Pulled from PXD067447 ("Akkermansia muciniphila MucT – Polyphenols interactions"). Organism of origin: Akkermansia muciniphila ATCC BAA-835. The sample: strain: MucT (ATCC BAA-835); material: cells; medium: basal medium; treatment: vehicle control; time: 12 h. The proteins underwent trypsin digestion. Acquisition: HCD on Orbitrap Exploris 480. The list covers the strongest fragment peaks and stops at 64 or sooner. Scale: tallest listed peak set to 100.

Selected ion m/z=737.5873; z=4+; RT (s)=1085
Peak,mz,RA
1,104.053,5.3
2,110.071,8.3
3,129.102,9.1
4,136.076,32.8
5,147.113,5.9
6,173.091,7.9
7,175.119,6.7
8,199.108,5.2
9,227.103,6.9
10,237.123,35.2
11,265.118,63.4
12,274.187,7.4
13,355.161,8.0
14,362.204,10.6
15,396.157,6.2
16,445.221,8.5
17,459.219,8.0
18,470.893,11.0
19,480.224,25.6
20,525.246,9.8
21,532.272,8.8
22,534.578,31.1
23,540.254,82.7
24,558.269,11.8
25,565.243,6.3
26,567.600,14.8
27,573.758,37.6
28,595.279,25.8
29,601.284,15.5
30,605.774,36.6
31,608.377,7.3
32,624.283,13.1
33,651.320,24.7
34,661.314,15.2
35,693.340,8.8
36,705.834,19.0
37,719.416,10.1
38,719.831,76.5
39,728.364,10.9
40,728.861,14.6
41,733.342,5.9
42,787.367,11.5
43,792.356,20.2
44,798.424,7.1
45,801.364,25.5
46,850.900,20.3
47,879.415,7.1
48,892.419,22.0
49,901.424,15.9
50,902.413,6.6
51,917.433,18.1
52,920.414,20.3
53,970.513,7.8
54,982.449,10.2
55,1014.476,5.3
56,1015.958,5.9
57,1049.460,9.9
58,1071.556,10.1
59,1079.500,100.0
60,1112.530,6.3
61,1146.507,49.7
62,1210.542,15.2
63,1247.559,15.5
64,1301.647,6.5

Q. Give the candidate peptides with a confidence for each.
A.
- GVNRHESHPETGHYVTPEQMEEEVR 90%

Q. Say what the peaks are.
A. 175.12 -> y1 | 274.19 -> y2 | 532.27 -> y4 | 661.31 -> y5 | 792.36 -> y6 | 920.41 -> y7 | 1049.46 -> y8 | 1146.51 -> y9 | 573.76 -> y9++ | 1247.56 -> y10 | 624.28 -> y10++ | 1015.96 -> y17++ | 693.34 -> b6 | 917.43 -> b8 | 459.22 -> b8++ | 719.83 -> b13++ | 480.22 -> b13+++ | 801.36 -> b14++ | 534.58 -> b14+++ | 850.90 -> b15++ | 567.60 -> b15+++ | 901.42 -> b16++ | 601.28 -> b16+++ | 565.24 -> y9-NH3++ | 892.42 -> b16-H2O++ | 129.10 -> a2 | 199.11 -> TP internal | 227.10 -> PE internal | 355.16 -> PEQ internal | 104.05 -> M immonium | 110.07 -> H immonium | 136.08 -> Y immonium
Probably co-isolated: TATETTAHWITNK, 2+, precursor 737.37. Ions: 147.11 -> y1 | 173.09 -> b2 | 362.20 -> y3 | 798.42 -> y6 | 970.51 -> y8 | 1071.56 -> y9 | 1112.53 -> b10 | 1301.65 -> y11